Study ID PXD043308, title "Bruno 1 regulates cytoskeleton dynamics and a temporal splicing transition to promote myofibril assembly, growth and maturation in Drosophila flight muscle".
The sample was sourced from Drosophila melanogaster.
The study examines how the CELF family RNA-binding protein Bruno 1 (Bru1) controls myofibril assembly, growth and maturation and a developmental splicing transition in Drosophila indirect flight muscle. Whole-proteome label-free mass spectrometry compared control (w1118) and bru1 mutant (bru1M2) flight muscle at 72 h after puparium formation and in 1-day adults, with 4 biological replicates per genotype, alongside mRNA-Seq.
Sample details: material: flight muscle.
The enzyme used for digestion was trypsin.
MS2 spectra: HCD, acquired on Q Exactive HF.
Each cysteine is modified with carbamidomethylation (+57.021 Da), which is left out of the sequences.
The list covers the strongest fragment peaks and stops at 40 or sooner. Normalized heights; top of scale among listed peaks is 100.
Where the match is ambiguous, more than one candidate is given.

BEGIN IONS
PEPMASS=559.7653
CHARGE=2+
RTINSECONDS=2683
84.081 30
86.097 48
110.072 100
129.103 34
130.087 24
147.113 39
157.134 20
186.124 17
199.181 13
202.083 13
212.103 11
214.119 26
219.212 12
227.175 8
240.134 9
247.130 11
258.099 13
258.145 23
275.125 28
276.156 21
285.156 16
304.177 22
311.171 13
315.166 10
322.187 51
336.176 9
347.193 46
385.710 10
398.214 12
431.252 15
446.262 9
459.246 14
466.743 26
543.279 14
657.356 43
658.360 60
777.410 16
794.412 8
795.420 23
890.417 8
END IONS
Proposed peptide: IDSNDWNVR
ID confidence: 0.60
Neutral mass: 1117.516 Da
Peak assignments:
890.417: y(7)
86.097: immonium L/I